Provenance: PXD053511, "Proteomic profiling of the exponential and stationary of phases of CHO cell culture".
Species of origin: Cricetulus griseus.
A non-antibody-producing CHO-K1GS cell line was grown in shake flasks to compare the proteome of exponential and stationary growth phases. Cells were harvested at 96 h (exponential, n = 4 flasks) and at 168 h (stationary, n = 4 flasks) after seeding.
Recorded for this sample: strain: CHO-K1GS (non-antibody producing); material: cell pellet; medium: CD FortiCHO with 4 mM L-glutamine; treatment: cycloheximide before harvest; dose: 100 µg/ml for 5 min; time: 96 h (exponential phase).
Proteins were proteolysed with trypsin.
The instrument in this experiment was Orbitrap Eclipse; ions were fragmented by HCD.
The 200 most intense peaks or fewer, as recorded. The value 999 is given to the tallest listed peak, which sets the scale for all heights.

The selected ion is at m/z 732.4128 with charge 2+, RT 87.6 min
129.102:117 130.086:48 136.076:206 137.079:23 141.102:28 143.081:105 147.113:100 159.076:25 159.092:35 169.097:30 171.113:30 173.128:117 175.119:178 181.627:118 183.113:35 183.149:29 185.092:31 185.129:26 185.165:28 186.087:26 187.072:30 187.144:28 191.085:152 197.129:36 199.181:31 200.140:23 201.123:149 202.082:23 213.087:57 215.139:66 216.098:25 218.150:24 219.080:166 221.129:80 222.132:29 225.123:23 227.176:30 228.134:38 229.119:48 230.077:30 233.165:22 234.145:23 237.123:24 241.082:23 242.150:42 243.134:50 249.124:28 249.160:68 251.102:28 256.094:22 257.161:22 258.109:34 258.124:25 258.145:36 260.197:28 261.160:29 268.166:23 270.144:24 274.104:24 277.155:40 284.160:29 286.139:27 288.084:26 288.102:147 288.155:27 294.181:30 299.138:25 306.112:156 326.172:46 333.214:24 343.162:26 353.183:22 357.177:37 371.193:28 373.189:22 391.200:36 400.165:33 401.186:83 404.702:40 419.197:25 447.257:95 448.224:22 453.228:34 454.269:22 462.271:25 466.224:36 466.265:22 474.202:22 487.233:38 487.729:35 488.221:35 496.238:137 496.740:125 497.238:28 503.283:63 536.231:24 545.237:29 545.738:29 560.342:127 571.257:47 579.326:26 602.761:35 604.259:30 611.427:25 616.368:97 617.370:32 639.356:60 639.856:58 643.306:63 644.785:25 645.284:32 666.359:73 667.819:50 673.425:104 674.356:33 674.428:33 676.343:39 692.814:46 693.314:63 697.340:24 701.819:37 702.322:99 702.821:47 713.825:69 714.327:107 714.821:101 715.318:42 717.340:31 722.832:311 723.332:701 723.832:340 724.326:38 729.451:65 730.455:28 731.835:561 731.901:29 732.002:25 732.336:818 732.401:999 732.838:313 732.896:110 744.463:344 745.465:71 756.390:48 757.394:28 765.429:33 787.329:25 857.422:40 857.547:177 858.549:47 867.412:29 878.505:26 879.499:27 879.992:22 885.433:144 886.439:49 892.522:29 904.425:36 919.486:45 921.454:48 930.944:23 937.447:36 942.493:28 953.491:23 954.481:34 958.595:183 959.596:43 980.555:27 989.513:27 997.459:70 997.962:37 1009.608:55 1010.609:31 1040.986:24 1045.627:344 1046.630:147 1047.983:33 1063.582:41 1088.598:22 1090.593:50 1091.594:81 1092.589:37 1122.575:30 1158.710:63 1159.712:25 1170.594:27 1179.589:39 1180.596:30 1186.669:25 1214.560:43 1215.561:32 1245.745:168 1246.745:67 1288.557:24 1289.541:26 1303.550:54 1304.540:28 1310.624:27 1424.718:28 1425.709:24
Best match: SMSLSTIAILNSVK
Match probability: 99%
Lower-ranked matches: none in contention
Modifications: none
Chemical formula: C63H114N16O21S
Calculated mass: 1462.8065 Da
Precursor mass error: +3.1 ppm
Matched intensity: 22%
Cleavages seen: 11 of 13
Precursor neutral mass: 1462.811 Da
Peak labels:
744.46	y7
1045.63	y10
958.60	y9
857.55	y8
1245.75	y12
219.08	b2
306.11	b3
191.09	a2
288.10	b3-H2O
1046.63	y10 13C
560.34	y5
129.10	y1-H2O
673.43	y6
147.11	y1
447.26	y4
401.19	b4-H2O
745.47	y7 13C
1246.75	y12 13C
1158.71	y11
130.09	y1-NH3
858.55	y8 13C
959.60	y9 13C
391.20	a4
488.22	b5-H2O
674.43	y6 13C
288.16	int SLS
419.20	b4
1159.71	y11 13C
333.21	y3
270.14	int SLS-H2O